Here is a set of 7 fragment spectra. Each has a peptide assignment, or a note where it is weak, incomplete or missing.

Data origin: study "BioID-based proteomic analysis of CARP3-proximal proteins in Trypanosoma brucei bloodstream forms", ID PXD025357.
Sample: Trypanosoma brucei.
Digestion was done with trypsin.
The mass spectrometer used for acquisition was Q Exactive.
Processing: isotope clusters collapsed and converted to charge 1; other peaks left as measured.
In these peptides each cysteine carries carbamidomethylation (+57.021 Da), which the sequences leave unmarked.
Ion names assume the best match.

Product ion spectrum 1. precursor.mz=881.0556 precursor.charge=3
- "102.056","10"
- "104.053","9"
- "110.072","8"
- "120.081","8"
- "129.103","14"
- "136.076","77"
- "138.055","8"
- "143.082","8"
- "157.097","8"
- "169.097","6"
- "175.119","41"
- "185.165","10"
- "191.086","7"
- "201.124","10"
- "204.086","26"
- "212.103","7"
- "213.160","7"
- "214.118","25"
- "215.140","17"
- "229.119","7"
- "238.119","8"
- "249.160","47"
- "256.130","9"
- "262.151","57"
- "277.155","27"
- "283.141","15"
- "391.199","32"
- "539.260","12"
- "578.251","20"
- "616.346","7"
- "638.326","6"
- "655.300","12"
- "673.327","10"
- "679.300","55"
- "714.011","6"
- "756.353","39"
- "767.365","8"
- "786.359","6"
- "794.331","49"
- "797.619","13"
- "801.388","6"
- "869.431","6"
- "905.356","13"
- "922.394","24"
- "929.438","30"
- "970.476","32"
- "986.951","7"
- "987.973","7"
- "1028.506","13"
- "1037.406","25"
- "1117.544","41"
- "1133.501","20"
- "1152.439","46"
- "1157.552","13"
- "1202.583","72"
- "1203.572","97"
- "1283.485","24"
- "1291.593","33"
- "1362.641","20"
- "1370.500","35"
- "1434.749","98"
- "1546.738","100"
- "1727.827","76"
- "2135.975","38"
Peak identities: 175.119: y1, 262.151: y2, 578.251: y5, 679.300: y6, 794.331: y7, 922.394: y8, 1037.406: y9, 1152.439: y10, 1283.485: y11, 1370.500: y12, 277.155: b2, 391.199: b3, 673.327: b6, 801.388: b7, 929.438: b8, 1028.506: b9, 1157.552: b10, 905.356: y8-NH3, 249.160: a2, 169.097: internal PA, 201.124: internal IS, 212.103: internal NP, 229.119: internal VE, 283.141: internal NPA, 539.260: internal PANQQ, 638.326: internal PANQQV, 102.056: imm. E, 104.053: imm. M, 136.076: imm. Y
Top hit: YINPANQQVEISMDDQDTNSDSR isolated at M+1
Estimated probability: 0.99
Molecular formula: C106H166N32O45S; Calculated monoisotopic mass: 2639.1406 Da; Cleavages seen: 17 of 22; Organism: Trypanosoma brucei; Observed mass: 2640.145 Da (M+1 peak)

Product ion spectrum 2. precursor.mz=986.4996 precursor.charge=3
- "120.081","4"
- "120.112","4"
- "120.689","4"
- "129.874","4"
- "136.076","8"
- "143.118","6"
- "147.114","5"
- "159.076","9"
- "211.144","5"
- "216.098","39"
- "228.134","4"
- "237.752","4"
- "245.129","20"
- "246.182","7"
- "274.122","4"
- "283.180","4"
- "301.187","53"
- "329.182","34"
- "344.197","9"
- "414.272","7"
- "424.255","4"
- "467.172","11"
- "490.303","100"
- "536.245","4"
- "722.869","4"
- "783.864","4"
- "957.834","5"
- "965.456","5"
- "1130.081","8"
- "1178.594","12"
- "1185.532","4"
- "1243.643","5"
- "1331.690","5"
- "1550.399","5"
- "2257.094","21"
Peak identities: 147.114: y1, 246.182: y2, 490.303: y4, 1331.690: y12, 1178.594: y22++, 159.076: b2, 216.098: b3, 329.182: b4, 424.255: b5-H2O, 301.187: a4, 228.134: internal GGI, 245.129: internal PF, 274.122: internal LC, 344.197: internal VPF, 120.081: imm. F
Top hit: TGGILCVNNAGSVFHVSPN[Deamidated]DNTIVPFVK
Estimated probability: 0.40
Competing matches: TGGILCVNNAGSVFHVSPNDN[Deamidated]TIVPFVK [0.40]; something else [0.20]
The site of the modification is ambiguous.
Observed mass: 2956.477 Da

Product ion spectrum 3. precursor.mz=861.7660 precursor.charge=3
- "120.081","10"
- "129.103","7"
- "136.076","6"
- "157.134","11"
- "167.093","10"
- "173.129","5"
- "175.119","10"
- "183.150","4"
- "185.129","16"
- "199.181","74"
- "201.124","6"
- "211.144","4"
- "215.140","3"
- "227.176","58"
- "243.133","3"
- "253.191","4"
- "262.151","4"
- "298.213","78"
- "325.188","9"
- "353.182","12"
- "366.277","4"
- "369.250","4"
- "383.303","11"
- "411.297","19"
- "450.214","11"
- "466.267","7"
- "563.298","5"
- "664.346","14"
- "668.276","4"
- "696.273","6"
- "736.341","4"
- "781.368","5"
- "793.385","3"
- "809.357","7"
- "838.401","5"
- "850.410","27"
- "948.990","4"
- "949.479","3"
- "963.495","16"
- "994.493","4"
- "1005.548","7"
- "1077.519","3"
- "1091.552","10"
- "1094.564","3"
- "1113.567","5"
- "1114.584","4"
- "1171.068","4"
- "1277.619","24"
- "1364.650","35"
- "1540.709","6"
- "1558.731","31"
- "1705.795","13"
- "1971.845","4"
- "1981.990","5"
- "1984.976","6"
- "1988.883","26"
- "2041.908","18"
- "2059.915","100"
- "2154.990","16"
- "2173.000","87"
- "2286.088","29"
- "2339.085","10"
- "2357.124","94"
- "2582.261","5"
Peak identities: nothing assigned
Top hit: no confident match
Observed mass: 2582.276 Da

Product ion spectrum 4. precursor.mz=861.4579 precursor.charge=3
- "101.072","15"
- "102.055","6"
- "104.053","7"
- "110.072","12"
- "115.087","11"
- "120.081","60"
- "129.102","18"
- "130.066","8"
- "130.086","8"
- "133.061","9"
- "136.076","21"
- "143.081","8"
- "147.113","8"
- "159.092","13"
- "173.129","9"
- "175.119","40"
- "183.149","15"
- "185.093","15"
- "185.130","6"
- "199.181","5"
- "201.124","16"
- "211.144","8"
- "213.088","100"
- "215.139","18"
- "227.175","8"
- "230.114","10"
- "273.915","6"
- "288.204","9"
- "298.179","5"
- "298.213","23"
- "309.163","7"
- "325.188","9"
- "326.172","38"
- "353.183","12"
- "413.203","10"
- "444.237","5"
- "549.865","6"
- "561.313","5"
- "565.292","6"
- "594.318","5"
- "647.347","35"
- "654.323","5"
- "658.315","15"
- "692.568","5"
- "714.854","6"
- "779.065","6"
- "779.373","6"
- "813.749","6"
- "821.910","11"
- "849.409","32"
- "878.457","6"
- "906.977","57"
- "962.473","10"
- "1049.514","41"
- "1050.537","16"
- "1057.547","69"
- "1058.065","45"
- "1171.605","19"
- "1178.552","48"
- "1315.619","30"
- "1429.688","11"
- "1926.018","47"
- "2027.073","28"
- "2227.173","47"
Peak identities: 175.119: y1, 288.204: y2, 647.347: y6, 849.409: y8, 962.473: y9, 1049.514: y10, 1178.552: y11, 1315.619: y12, 658.315: y12++, 714.854: y13++, 821.910: y15++, 878.457: y16++, 906.977: y17++, 1926.018: y18, 2027.073: y19, 1057.547: y20++, 2227.173: y21, 1171.605: y22++, 143.081: b2, 115.087: a2, 173.129: internal LS-CO, 185.093: internal PD-CO, 199.181: internal IL-CO, 201.124: internal LS, 213.088: internal PD, 215.139: internal TL, 227.175: internal IL, 326.172: internal PDL, 413.203: internal PDLS, 102.055: imm. E, 110.072: imm. H
Top hit: AAPDLSTLGLTILHESLSDSTGNIR isolated at M+1
Estimated probability: 0.99
Molecular formula: C110H185N31O40; Calculated monoisotopic mass: 2580.3395 Da; Cleavages seen: 18 of 24; Organism: Trypanosoma brucei; Observed mass: 2581.352 Da (M+1 peak)

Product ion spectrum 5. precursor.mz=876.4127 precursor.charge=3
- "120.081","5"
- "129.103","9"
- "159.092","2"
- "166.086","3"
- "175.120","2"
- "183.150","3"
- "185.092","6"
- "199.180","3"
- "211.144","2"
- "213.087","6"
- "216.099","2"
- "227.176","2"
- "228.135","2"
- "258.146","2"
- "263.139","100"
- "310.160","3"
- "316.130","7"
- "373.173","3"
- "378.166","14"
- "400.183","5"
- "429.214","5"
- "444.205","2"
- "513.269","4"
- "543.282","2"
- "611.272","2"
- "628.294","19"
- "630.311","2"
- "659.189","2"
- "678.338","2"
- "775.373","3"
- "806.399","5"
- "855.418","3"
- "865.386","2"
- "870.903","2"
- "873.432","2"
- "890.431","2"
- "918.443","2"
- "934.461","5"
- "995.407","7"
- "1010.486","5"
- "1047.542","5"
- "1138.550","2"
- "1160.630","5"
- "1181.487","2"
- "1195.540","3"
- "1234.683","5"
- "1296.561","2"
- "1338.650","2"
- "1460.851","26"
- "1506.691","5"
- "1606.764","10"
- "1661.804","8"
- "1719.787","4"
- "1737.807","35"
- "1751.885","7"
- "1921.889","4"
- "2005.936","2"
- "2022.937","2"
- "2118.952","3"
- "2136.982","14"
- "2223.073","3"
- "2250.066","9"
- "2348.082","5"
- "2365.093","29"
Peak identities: 166.086: y1, 263.139: y2, 378.166: y3, 890.431: y8, 258.146: b2, 373.173: b3, 543.282: b5, 630.311: b6, 873.432: b9, 1010.486: b10, 1138.550: b11, 775.373: b13++, 1606.764: b14, 1737.807: b15, 1921.889: b17, 2022.937: b18, 2136.982: b19, 2250.066: b20, 2365.093: b21, 855.418: b9-H2O, 1719.787: b15-H2O, 2348.082: b21-NH3, 185.092: internal PS, 213.087: internal DP, 216.099: internal TN, 228.135: internal NI, 400.183: internal PSTN, 513.269: internal PSTNI, 628.294: internal PSTNID, 120.081: imm. F
Top hit: KEDVASGSVHQGK[Biotin]GMPSTNIDPF
Estimated probability: 0.90
Molecular formula: C112H175N31O38S2; Calculated monoisotopic mass: 2626.2156 Da; Precursor error: +0.3 ppm; Cleavages seen: 16 of 22; Organism: Trypanosoma brucei; Observed mass: 2626.216 Da

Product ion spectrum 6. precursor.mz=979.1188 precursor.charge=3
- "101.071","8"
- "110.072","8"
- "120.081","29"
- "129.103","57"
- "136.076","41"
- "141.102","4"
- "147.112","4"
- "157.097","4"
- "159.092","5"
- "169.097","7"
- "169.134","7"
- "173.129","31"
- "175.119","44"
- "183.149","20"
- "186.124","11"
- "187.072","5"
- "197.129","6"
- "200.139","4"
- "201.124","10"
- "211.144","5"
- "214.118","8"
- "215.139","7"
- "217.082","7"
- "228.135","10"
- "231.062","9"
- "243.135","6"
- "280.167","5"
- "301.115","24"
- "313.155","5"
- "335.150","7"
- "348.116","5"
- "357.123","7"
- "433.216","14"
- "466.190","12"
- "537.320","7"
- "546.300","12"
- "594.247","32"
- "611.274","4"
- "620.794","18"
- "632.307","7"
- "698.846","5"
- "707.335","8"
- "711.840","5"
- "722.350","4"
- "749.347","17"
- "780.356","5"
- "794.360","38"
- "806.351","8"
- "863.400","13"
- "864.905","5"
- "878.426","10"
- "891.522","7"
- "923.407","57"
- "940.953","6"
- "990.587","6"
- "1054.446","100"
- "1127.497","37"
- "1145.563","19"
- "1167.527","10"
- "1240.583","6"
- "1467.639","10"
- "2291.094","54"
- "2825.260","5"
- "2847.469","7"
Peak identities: 175.119: y1, 335.150: y2, 466.190: y3, 594.247: y4, 707.335: y5, 794.360: y6, 923.407: y7, 1054.446: y8, 1167.527: y9, 1467.639: y12, 157.097: b2, 698.846: b13++, 940.953: b18++, 129.103: a2, 169.134: internal VP-CO, 173.129: internal LS-CO, 183.149: internal PL-CO, 187.072: internal GE, 197.129: internal VP, 200.139: internal NL-CO, 201.124: internal LS, 211.144: internal PL, 217.082: internal ES, 228.135: internal NL, 301.115: internal GEN, 101.071: imm. Q, 110.072: imm. H, 120.081: imm. F
Top hit: GVPLSAFEHCANLAGENIMESIQMCR isolated at M+1
Estimated probability: 0.90
Molecular formula: C122H196N36O40S4; Calculated monoisotopic mass: 2933.3292 Da; Cleavages seen: 12 of 25; Organism: Trypanosoma brucei; Observed mass: 2934.335 Da (M+1 peak)

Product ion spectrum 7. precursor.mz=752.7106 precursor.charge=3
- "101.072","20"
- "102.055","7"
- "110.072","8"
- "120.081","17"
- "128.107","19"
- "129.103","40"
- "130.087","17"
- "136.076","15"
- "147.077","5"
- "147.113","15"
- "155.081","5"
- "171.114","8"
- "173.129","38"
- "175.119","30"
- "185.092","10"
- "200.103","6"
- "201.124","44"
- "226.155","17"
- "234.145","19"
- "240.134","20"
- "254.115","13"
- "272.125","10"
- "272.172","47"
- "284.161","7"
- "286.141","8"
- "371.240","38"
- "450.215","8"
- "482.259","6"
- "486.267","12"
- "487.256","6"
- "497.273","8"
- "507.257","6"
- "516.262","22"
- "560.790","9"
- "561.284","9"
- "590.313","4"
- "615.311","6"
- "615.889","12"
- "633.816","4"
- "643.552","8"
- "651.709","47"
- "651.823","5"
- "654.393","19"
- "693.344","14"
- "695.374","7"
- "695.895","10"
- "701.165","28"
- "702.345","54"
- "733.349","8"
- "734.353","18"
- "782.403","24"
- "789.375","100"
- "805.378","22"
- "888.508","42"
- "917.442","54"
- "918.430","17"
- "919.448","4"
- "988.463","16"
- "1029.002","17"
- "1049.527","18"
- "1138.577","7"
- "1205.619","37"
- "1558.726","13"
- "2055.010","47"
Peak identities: 175.119: y1, 272.172: y2, 371.240: y3, 486.267: y4, 615.311: y5, 702.345: y6, 789.375: y7, 917.442: y8, 988.463: y9, 1558.726: y15, 2055.010: y20, 201.124: b2, 450.215: y8-H2O++, 173.129: a2, 185.092: internal PS, 200.103: internal AQ, 226.155: internal PK, 254.115: internal PSS-H2O, 272.125: internal PSS, 286.141: internal TPS, 497.273: internal PSSPK, 101.072: imm. Q, 102.055: imm. E
Top hit: VTPSSPKPTSPSTAQSSEDVPR isolated at M+1
Estimated probability: 0.99
Molecular formula: C94H155N27O37; Calculated monoisotopic mass: 2254.1077 Da; Cleavages seen: 11 of 21; Organism: Trypanosoma brucei; Observed mass: 2255.110 Da (M+1 peak)